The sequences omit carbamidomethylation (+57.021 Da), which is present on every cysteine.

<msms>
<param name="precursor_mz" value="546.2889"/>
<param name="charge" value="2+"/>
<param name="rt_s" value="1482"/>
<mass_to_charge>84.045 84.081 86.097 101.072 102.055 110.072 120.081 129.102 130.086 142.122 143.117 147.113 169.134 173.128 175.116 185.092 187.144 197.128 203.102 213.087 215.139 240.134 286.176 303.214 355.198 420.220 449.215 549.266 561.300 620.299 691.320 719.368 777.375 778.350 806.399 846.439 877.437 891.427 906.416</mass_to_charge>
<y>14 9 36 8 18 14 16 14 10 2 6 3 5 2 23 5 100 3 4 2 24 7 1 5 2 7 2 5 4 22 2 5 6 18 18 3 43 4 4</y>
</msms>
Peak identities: y1 +R 175.116, y4 +SSA 420.220, y5 +E 549.266, y6 +A 620.299, y7 +V 719.368, y8 +S 806.399, y9 +A 877.437, b2 +TI 215.139, b3 +A 286.176, b2-H2O 197.128, b4-H2O 355.198, a2 187.144, imm. E-H2O 84.045, imm. L/I 86.097, imm. E 102.055
Proposed sequence: TIASVAESSAR, probability 99%
PTMs: none | Elemental formula: C44H78N14O18 | Calculated monoisotopic mass: 1090.5619 Da | Intensity explained: 68% | Cleavages seen: 7 of 10 | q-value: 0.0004 | Species: Leishmania mexicana | Measured neutral mass: 1090.563 Da | Order not fixed by the main ion series: T1-I2, S8-A10

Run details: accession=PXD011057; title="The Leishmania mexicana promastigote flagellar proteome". The sample was obtained from Leishmania mexicana MHOM/GT/2001/U1103. Experimental condition: run type: fraction series; time: promastigote stage; material: deflagellated cell bodies; extract: detergent-soluble (1% octylglucoside supernatant); fraction: gel slice 3. Protein cleavage by trypsin. Source instrument: Q Exactive.